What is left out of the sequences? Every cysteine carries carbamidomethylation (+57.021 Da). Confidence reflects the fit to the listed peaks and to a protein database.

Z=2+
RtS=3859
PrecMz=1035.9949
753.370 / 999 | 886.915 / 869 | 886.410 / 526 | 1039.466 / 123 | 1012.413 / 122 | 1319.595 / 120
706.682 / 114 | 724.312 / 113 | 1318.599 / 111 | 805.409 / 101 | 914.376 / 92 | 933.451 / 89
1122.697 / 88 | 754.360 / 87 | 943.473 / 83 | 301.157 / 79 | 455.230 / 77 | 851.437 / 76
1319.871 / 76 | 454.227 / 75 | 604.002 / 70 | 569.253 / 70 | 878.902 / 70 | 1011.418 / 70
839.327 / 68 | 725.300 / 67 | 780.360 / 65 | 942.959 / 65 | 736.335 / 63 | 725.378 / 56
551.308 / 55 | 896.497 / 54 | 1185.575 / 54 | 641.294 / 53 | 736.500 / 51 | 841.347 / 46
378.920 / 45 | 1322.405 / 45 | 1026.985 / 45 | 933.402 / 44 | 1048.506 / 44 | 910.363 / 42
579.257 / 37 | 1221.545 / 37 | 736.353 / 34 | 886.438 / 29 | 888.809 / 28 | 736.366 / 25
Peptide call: DAIPENLPPLTADFAEDKD
Confidence: 90%
Modifications: none
Molecular formula: C91H139N21O34
Calculated monoisotopic mass: 2069.9793 Da
Backbone bonds with an ion: 8 of 18
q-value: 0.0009
Neutral mass: 2069.975 Da
Peaks accounted for:
m/z 724.312: y6
m/z 839.327: y7 +D
m/z 910.363: y8 +A
m/z 1011.418: y9 +T
m/z 1221.545: y11 +PL
m/z 1318.599: y12 +P
m/z 886.410: y16²⁺
m/z 942.959: y17²⁺ +I
m/z 753.370: b7
m/z 736.353: b7-NH3
m/z 725.378: a7
m/z 1026.985: prec-H2O²⁺
m/z 454.227: int IPEN
m/z 886.915: y16²⁺ M+1
m/z 1319.595: y12 M+1

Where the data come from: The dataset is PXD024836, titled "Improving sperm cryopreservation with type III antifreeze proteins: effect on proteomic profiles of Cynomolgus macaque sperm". Conditions of this sample: organism: Macaca fascicularis; material: sperm. Proteins were cut into peptides with trypsin. MS used: timsTOF Pro.